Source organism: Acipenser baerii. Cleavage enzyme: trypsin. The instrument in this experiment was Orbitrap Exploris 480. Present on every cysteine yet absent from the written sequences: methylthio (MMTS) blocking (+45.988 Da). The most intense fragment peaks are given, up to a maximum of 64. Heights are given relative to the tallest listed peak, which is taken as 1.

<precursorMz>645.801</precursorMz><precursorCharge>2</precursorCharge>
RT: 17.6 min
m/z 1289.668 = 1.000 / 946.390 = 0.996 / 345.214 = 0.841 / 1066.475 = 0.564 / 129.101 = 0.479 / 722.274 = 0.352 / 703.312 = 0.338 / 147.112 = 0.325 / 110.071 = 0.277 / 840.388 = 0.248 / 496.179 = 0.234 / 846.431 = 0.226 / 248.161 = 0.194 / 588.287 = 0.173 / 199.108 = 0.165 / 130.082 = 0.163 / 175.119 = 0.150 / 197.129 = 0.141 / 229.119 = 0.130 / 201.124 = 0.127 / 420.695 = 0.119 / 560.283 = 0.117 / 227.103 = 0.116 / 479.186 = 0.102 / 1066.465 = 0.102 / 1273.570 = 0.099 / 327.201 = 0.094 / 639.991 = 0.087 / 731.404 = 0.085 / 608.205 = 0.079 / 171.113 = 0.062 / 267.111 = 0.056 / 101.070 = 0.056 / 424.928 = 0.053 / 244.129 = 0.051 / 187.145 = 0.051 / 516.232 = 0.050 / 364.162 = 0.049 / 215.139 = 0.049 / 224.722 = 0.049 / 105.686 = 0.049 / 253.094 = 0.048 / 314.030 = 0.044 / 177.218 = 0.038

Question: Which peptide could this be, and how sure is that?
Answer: (pyro)-QLPEHDQDPTK
Confidence: near certain
Not ruled out: none

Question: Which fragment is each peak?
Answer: y1 +K 147.11, y2 +T 248.16, y3 +P 345.21, y7 840.39, y7++ 420.70, y9 +PE 1066.48, b5 588.29, b6 +D 703.31, b8 +QD 946.39, y1-H2O 129.10, y3-H2O 327.20, a2 197.13, a5 560.28, internal PT-CO 171.11, internal PT 199.11, internal PE 227.10, internal HD 253.09, internal EH 267.11, internal PEH 364.16, internal PEHD 479.19, internal HDQD 496.18, internal PEHDQD 722.27, immonium Q 101.07, immonium H 110.07